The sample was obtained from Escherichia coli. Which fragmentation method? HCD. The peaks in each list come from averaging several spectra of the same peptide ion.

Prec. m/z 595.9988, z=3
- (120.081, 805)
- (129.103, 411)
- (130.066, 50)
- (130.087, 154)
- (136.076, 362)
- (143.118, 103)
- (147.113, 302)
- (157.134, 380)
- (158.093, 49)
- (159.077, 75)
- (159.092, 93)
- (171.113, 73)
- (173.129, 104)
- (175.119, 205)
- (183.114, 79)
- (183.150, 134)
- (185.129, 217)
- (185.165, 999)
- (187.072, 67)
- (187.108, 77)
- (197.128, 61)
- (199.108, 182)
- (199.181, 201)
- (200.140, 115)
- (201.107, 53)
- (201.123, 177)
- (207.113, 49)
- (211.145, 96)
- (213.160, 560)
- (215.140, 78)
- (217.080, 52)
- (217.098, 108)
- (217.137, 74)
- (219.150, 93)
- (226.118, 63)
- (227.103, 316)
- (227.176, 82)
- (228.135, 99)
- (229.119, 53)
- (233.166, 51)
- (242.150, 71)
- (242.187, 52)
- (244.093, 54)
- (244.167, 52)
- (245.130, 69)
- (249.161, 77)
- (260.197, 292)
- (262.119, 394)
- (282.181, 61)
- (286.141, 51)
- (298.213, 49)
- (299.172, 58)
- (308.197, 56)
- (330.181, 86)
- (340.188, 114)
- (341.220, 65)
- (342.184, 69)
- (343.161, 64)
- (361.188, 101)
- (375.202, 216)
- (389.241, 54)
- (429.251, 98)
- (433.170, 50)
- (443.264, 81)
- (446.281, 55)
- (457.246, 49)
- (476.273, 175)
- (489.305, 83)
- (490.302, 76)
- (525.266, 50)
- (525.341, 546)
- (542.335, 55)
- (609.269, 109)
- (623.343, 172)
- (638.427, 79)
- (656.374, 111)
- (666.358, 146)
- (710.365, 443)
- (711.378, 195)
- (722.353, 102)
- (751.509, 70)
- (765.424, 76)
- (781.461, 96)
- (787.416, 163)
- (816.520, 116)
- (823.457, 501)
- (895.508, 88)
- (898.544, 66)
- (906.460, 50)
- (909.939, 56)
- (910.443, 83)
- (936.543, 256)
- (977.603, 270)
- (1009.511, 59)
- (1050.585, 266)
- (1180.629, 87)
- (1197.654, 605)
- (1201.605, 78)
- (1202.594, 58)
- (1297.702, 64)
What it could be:
1) M[Oxidation]TKIVFNLLSFSELK | 0.99
Modifications: oxidation on M1
Formula: C83H136N18O23S
Theoretical neutral mass: 1784.9746 Da
Backbone bonds with an ion: 9 of 14
Residues whose order the peaks leave open: M1-V5, L9-S10
Assignments: immonium F (120.081), y1-H2O (129.103), y1-NH3 (130.087), y1 (147.113), y2-H2O (242.187), y2 (260.197), NLL internal (341.220), VFN internal (361.188), FNL internal (375.202), y3 (389.241), y4 (476.273), b5-CH4SO (525.341), y5 (623.343), y7 (823.457), y8 (936.543), y9 (1050.585), y10-NH3 (1180.629), y10 (1197.654)